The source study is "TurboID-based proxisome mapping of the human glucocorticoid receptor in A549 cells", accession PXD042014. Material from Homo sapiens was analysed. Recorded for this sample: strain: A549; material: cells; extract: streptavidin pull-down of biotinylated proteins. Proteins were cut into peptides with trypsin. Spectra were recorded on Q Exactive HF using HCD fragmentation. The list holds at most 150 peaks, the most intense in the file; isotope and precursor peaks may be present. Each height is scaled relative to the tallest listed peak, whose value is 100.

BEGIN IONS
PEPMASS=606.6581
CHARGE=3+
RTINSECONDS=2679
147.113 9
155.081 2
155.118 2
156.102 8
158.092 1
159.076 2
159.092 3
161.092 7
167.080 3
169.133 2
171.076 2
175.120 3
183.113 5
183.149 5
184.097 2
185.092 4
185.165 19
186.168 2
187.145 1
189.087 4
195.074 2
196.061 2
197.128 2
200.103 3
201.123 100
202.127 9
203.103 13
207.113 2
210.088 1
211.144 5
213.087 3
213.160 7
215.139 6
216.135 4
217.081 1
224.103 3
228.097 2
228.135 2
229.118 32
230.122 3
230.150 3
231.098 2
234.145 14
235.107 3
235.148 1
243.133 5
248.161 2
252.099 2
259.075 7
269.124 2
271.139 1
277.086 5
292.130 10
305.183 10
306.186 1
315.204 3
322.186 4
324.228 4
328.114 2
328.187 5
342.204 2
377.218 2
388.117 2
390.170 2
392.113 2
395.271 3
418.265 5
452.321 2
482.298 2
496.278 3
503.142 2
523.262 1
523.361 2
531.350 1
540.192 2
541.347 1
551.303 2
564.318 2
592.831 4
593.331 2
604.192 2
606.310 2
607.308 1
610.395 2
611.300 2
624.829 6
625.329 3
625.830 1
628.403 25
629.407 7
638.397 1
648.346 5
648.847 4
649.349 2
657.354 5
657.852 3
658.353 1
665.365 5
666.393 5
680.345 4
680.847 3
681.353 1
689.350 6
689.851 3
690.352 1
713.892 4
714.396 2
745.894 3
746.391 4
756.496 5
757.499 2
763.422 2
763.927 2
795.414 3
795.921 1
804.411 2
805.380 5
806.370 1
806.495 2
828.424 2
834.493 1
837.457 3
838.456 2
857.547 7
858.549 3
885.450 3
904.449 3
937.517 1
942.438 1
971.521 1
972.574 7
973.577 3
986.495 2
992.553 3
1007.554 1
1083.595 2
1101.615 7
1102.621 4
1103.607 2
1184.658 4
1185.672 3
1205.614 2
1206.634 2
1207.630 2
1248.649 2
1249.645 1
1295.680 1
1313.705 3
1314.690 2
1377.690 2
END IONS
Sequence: DIVIEM[+15.9949]EDTKPLLASK
Reliability: confident
PTMs: oxidation on M6
Precursor error: +1.8 ppm
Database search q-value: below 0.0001
Protein match: Myoferlin (MYOF, Q9NZM1)
Protein's organism: Homo sapiens
Neutral mass: 1816.952 Da
Order not shown by the fragments: D1-I2
Peak labels:
- 201.123: a2+
- 229.118: b2+
- 628.403: y6+
- 234.145: y2+
- 305.183: y3+
- 147.113: y1+
- 202.127: a2+ iso1
- 629.407: y6+ iso1
- 857.547: y8+
- 1101.615: y10+
- 972.574: y9+
- 259.075: int(EM[+15.9949]-H2O)
- 215.139: int(IE-CO)
- 624.829: y11++
- 689.350: y12++
- 277.086: int(EM[+15.9949])
- 756.496: y7+
- 243.133: int(IE)
- 328.187: b3+
- 418.265: y4+
- 211.144: int(PL)
- 657.354: y12-CH4SO++
- 183.149: int(PL-CO)
- 680.345: y12-H2O++
- 1102.621: y10+ iso1
- 324.228: int(PLL)
- 592.831: y11-CH4SO++
- 746.391: y13++ iso1
- 189.087: int(DT-CO)
- 1184.658: y11-CH4SO+
- 713.892: y13-CH4SO++
- 216.135: y2-H2O+
- 230.122: b2+ iso1
- 689.851: y12++ iso1
- 680.847: y12-H2O++ iso1
- 858.549: y8+ iso1
- 625.329: y11++ iso1
- 973.577: y9+ iso1
- 657.852: y12-CH4SO++ iso1
- 745.894: y13++
- 230.150: int(TK)
- 610.395: y6-H2O+
- 1248.649: y11+
- 342.204: int(VIE)
- 593.331: y11-CH4SO++ iso1
- 392.113: int(M[+15.9949]ED)
- 1377.690: y12+
- 1083.595: y10-H2O+
- 714.396: y13-CH4SO++ iso1
- 390.170: int(IEM[+15.9949])
- 452.321: int(KPLL)
- 757.499: y7+ iso1
- 482.298: int(PLLAS)
- 159.076: int(AS)
- 217.081: int(DT)
- 681.353: y12-H2O++ iso2
- 658.353: y12-CH4SO++ iso2
- 690.352: y12++ iso2
- 235.148: y2+ iso1
- 306.186: y3+ iso1
- 1249.645: y11+ iso1
- 625.830: y11++ iso2
- 531.350: y5+
Probably co-isolated: LVARPEPATGYTLEFR, charge 3, m/z 607.33; its peaks: y1+ 175.120, b2+ 213.160, y2+ 322.186, y4+ 564.318, y5+ 665.365, b6+ 666.393, y6+ 828.424, y7+ 885.450, y8+ 986.495, b10+ 992.553